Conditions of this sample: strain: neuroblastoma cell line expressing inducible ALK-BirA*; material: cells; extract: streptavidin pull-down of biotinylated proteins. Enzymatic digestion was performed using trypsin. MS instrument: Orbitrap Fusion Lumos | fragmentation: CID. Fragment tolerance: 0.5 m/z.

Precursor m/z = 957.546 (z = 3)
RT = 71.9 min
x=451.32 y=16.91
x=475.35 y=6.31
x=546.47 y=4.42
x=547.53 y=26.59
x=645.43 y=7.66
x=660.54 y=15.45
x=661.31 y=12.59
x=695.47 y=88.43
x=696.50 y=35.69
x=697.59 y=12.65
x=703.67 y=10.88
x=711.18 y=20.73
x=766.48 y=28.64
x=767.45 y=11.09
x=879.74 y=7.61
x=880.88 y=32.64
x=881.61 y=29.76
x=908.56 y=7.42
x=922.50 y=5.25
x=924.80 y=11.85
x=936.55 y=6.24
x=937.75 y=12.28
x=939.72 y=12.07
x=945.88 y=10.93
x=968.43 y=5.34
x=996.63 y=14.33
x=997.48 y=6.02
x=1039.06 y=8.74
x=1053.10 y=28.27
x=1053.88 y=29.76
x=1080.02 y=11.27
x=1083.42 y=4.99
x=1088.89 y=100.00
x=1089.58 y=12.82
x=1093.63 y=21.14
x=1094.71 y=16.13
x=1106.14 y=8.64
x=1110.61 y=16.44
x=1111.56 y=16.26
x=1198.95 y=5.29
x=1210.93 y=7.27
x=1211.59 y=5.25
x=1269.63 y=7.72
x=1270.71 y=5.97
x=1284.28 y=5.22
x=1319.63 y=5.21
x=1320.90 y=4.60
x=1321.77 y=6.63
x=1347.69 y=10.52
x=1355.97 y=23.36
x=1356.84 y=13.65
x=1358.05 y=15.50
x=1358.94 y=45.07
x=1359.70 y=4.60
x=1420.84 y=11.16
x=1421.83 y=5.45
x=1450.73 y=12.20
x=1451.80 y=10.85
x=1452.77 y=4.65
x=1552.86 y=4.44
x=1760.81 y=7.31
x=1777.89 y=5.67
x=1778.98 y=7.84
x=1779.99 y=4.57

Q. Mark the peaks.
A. 1088.89 (b15²⁺), 695.47 (y3), 696.50 (y3 isotope), 880.88 (b10²⁺), 766.48 (y4), 1053.10 (b14²⁺), 547.53 (b4²⁺), 1093.63 (b4 or y8-NH3), 711.18 (b7²⁺), 451.32 (y1), 1110.61 (y8), 660.54 (b6²⁺), 996.63 (b13²⁺), 1450.73 (y11), 924.80 (b11²⁺), 1420.84 (b7), 767.45 (y4 isotope), 1451.80 (y11 isotope), 879.74 (y5), 1210.93 (b17²⁺), 475.35 (b2), 936.55 (y6), 1777.89 (y14), 1421.83 (b7 isotope), 1198.95 (y16²⁺), 1319.63 (b6)

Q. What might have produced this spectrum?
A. (+304.21)-GIWK(+304.21)PETPQDSSGLAPFK(+304.21), 0.99

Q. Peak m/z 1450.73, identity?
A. You are looking at y11 at m/z 1450.73, which corresponds to the last 11 residues (PQDSSGLAPFK), charge 1+.

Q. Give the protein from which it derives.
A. WASH complex subunit 2A (WASHC2A, Q641Q2), residues 929 to 946 (not unique: other genes encoding it, 1).

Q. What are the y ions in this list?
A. y1, y3, y4, y5, y6, y8, y11, y14 and y16.